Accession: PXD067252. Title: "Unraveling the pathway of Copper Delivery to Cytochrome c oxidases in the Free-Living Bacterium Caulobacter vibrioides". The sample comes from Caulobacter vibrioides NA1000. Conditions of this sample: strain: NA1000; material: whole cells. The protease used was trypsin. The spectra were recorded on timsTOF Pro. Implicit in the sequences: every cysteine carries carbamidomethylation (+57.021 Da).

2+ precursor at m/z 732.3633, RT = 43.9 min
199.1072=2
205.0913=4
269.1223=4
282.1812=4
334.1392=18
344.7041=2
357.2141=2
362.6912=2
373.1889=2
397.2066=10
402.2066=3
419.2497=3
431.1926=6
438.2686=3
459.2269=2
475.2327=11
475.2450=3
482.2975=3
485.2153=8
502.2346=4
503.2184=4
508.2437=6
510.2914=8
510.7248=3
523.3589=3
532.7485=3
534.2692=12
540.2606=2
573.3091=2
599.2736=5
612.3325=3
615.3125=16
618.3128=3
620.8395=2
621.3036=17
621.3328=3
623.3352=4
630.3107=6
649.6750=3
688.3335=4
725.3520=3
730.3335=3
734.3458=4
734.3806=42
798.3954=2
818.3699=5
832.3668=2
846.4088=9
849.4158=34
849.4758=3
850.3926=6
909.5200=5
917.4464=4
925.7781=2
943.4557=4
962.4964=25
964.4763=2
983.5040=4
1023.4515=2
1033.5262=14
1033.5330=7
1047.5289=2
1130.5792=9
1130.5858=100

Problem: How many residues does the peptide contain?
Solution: Number of residues: 13.

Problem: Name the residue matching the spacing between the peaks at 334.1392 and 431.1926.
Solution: Observed difference: 97.0534. Matching residue: proline (P). Residue mass: 97.0528.

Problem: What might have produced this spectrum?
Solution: FGEPALDLSDIMR (good, 85%); else FGEPALDLSDLMR (speculative, 15%)
The sequence fits with Ile and with Leu.

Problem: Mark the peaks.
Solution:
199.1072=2 [?]
205.0913=4 [?]
269.1223=4 [?]
282.1812=4 [PAL internal]
334.1392=18 [b(3)]
344.7041=2 [?]
357.2141=2 [?]
362.6912=2 [?]
373.1889=2 [?]
397.2066=10 [PALD internal]
402.2066=3 [?]
419.2497=3 [y(3)]
431.1926=6 [b(4)]
438.2686=3 [?]
459.2269=2 [?]
475.2327=11 [?]
475.2450=3 [?]
482.2975=3 [?]
485.2153=8 [?]
502.2346=4 [b(5)]
503.2184=4 [?]
508.2437=6 [?]
510.2914=8 [PALDL internal]
510.7248=3 [?]
523.3589=3 [?]
532.7485=3 [?]
534.2692=12 [y(4)]
540.2606=2 [?]
573.3091=2 [?]
599.2736=5 [?]
612.3325=3 [?]
615.3125=16 [b(6)]
618.3128=3 [?]
620.8395=2 [?]
621.3036=17 [y(5)]
621.3328=3 [?]
623.3352=4 [?]
630.3107=6 [y(11)(2+)]
649.6750=3 [?]
688.3335=4 [?]
725.3520=3 [?]
730.3335=3 [b(7)]
734.3458=4 [?]
734.3806=42 [y(6)]
798.3954=2 [?]
818.3699=5 [?]
832.3668=2 [?]
846.4088=9 [?]
849.4158=34 [y(7)]
849.4758=3 [?]
850.3926=6 [?]
909.5200=5 [?]
917.4464=4 [?]
925.7781=2 [?]
943.4557=4 [?]
962.4964=25 [y(8)]
964.4763=2 [?]
983.5040=4 [?]
1023.4515=2 [?]
1033.5262=14 [?]
1033.5330=7 [y(9)]
1047.5289=2 [?]
1130.5792=9 [?]
1130.5858=100 [y(10)]